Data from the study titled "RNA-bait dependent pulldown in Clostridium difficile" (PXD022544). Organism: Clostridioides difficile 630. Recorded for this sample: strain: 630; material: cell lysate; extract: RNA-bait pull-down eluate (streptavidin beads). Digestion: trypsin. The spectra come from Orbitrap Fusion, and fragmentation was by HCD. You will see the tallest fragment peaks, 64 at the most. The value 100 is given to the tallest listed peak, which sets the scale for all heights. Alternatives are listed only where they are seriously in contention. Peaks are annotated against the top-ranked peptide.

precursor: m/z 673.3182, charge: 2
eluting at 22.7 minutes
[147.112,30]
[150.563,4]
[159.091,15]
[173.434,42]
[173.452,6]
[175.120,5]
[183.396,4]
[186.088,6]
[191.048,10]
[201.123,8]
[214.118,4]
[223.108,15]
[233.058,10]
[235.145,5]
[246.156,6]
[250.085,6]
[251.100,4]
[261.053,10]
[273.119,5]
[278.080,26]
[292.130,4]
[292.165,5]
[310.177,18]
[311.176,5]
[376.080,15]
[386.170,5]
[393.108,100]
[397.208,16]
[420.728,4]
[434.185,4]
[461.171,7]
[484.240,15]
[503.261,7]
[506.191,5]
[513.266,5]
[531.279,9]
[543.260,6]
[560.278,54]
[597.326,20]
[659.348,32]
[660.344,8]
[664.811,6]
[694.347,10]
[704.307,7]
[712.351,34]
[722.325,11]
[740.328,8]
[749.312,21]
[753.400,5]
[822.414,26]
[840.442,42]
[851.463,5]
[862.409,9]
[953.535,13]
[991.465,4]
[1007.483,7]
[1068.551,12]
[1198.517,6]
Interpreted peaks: 393.108 -> b3, 840.442 -> y7, 712.351 -> y6, 147.112 -> y1, 278.080 -> b2, 749.312 -> b6, 597.326 -> y5, 310.177 -> y2, 397.208 -> y3, 376.080 -> b3-17, 223.108 -> int SY-28, 484.240 -> y4, 953.535 -> y8, 1068.551 -> y9, 261.053 -> b2-17, 694.347 -> y6-18, 862.409 -> b7, 201.123 -> int LS, 664.811 -> precursor-17(2+), 250.085 -> a2, 292.165 -> y2-18, 506.191 -> b4, 420.728 -> y7(2+), 251.100 -> int SY
Call: M(+31.99)NDIKDLSSYK
Confidence: probable
Modified residues: dioxidation on M1
Elemental formula: C56H92N14O22S
Precursor mass error: -1.0 ppm
Matched intensity: 56%
Cleavages seen: 9 of 10
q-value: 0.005
Source protein: Alpha-subunit of electron transfer flavoprotein (etfA1, Q188I8)
Position in protein: 1-11
Measured neutral mass: 1344.622 Da